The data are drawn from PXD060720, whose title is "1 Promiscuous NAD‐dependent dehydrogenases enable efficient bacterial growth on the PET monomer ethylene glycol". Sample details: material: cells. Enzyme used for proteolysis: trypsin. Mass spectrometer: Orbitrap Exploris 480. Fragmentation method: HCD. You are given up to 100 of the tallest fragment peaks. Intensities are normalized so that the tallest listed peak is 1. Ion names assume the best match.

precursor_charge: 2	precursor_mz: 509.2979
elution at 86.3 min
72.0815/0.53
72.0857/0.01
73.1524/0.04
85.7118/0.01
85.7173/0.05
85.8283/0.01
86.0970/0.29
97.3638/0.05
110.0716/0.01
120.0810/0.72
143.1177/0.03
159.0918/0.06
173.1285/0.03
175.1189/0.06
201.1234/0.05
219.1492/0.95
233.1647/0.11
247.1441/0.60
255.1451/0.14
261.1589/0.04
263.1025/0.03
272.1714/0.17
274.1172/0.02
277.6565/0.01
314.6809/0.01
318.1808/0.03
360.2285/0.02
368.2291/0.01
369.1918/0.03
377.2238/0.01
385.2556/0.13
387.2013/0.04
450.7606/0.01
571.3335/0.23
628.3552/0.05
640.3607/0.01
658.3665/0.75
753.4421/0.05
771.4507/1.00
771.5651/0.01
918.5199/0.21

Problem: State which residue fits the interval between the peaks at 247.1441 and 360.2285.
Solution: Here the gap is 113.0844, a match for leucine or isoleucine (L/I) with its residue mass of 113.0841.

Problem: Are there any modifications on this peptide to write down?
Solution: No modification to report.

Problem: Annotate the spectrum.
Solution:
175.1189 y1 +R
272.1714 y2 +P
385.2556 y3 +L
571.3335 y4 +W
658.3665 y5 +S
771.4507 y6 +L
918.5199 y7 +F
247.1441 b2 +VF
360.2285 b3 +L
255.1451 y2-NH3
368.2291 y3-NH3
277.6565 y4-NH3^2
640.3607 y5-H2O
753.4421 y6-H2O
377.2238 y6-H2O^2
450.7606 y7-H2O^2
219.1492 a2
173.1285 int LS-CO
201.1234 int LS
233.1647 int FL-CO
261.1589 int FL
274.1172 int SW
369.1918 int LSW-H2O
387.2013 int LSW
72.0815 imm(V)
86.0970 imm(L/I)
120.0810 imm(F)
159.0918 imm(W)

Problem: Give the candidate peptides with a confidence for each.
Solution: VFLSWLPR
Chance of being right: 99%

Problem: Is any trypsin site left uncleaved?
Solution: Missed sites: 0.

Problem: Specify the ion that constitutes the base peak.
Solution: The peak at m/z 771.4507 comes from y6, that is, the last 6 residues (LSWLPR), charge 1+.

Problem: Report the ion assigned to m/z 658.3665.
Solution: The ion y5 accounts for m/z 658.3665: the last 5 residues (SWLPR), charge 1+.

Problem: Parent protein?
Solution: Regulatory protein, IclR (Pden_0169, A1AYE1), residues 153 to 160.